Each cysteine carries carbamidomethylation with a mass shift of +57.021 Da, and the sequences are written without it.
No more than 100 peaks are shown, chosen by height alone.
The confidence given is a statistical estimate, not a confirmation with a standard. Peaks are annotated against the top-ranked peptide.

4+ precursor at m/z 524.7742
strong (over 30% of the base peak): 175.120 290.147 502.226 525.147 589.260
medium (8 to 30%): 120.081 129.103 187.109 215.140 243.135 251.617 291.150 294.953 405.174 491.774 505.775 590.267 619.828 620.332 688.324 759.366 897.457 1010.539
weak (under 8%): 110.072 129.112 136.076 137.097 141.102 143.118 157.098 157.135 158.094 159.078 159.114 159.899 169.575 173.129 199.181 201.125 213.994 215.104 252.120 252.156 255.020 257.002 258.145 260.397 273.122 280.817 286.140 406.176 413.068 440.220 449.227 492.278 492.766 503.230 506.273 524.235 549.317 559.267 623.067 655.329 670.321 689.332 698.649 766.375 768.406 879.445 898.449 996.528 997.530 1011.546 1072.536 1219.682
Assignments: 290.147 y2+, 589.260 y5+, 175.120 y1+, 502.226 y4+, 688.324 y6+, 251.617 y4++, 215.140 a2+, 405.174 y3+, 243.135 b2+, 187.109 internal VS, 1010.539 b9+, 590.267 y5+ isotope, 620.332 b11++ isotope, 291.150 y2+ isotope, 619.828 b11++, 505.775 b9++, 759.366 y7+, 897.457 b8+, 503.230 y4+ isotope, 689.332 y6+ isotope, 252.120 y4++ isotope, 506.273 b9++ isotope, 670.321 y6-H2O+, 1011.546 b9+ isotope, 879.445 b8-H2O+, 449.227 b8++, 110.072 H immonium, 159.114 internal VS-CO, 258.145 internal AVS, 173.129 internal LS-CO, 158.094 y1-NH3+, 273.122 y2-NH3+, 201.125 internal LS, 406.176 y3+ isotope, 440.220 b8-H2O++, 286.140 internal DVA, 215.104 internal DV
Candidate peptides:
1. LELGHLSM(ox)LLDVAVSPDDR - 0.99
Calculated mass: 2095.0620 Da | Precursor error: +2.7 ppm | Matched intensity: 71% | Neutral mass: 2095.068 Da

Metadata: The specimen is from Homo sapiens. Proteolytic enzyme: trypsin. Acquired with HCD fragmentation.